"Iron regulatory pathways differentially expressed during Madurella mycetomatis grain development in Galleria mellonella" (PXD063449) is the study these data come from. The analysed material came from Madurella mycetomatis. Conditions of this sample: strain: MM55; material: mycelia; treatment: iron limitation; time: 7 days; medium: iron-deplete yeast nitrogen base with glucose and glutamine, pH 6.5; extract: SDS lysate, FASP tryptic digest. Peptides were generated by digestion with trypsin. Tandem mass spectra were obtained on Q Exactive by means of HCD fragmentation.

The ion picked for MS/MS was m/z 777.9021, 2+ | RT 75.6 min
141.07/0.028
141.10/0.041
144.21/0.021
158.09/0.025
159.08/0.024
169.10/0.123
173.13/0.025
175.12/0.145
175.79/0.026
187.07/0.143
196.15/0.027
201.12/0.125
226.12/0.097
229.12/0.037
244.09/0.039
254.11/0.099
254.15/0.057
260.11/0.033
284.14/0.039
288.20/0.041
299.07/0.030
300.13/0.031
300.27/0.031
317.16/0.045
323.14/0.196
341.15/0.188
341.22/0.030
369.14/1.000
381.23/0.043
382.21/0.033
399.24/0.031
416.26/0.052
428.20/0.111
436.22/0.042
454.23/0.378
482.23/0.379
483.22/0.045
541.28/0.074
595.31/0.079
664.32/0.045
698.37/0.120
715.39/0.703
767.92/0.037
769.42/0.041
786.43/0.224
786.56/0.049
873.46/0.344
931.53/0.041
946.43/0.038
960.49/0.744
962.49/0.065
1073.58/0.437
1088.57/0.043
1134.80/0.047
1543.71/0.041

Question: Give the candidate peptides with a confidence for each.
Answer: {"[Gln->pyro-Glu]-QAADILSSAPAMQIR": 0.99}

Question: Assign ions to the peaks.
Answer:
141.07  int. SA-18
141.10  int. AP-28
158.09  y1-17
159.08  int. SA
169.10  int. AP
173.13  int. LS-28
175.12  y1
187.07  int. AD
201.12  int. LS
226.12  a3
229.12  int. DI
254.11  b3
260.11  int. MQ
288.20  y2
341.15  a4
369.14  b4
399.24  y3-17
416.26  y3
428.20  int. PAMQ
454.23  a5
482.23  b5
541.28  int. PAMQI
595.31  b6
698.37  y6-17
715.39  y6
786.43  y7
873.46  y8
960.49  y9
1073.58  y10

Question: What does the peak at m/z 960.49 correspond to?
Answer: That's y9 at m/z 960.49, in other words the last 9 residues (SSAPAMQIR), charge 1+.